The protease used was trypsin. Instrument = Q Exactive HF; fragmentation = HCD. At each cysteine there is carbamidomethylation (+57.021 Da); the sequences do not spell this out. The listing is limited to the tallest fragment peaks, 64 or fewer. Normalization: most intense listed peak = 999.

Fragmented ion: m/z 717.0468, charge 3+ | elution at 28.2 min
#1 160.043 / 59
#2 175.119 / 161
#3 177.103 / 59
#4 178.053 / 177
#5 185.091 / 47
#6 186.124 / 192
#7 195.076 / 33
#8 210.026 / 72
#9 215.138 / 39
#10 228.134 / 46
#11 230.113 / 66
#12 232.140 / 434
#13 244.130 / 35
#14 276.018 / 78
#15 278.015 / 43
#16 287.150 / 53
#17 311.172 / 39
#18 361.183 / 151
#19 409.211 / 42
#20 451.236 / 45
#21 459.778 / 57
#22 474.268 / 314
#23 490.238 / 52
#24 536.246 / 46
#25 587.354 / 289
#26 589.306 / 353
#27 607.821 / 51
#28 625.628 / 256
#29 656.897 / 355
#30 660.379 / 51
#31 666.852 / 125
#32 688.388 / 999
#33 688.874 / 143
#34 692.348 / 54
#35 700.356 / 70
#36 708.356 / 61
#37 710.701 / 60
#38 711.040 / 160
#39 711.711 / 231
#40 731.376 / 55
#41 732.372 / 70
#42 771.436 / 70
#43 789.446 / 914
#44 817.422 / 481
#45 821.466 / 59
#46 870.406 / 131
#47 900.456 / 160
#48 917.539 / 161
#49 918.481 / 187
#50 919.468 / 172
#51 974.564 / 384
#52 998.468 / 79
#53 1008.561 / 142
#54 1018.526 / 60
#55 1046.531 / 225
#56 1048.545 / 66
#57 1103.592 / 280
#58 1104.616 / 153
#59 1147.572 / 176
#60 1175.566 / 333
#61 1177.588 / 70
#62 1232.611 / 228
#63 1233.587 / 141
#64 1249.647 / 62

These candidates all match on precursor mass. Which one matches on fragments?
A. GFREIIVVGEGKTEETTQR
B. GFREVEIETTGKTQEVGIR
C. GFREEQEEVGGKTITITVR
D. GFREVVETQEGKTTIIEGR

Choice D, GFREVVETQEGKTTIIEGR. The counts of b and y ions that match are 2 for A, 3 for B, 2 for C and 20 for D.

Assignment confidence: confident
Fragment assignments: b6 = 688.388, y7 = 789.446, b7 = 817.422, y2 = 232.140, y9 = 974.564, b5 = 589.306, b10 = 1175.566, y4 = 474.268, y5 = 587.354, y10 = 1103.592, b11 = 1232.611, b9 = 1046.531, int. GK = 186.124, b8 = 918.481, a10 = 1147.572, y8 = 917.539, y1 = 175.119, p-H2O+++ = 711.040, b8-H2O = 900.456, y3 = 361.183, y12++ = 666.852, y7-H2O = 771.436, int. TQ = 230.113, a9 = 1018.526, a2 = 177.103, b13++ = 731.376, b4 = 490.238, y11-NH3++ = 607.821, a6 = 660.379, b7++ = 409.211, int. TI = 215.138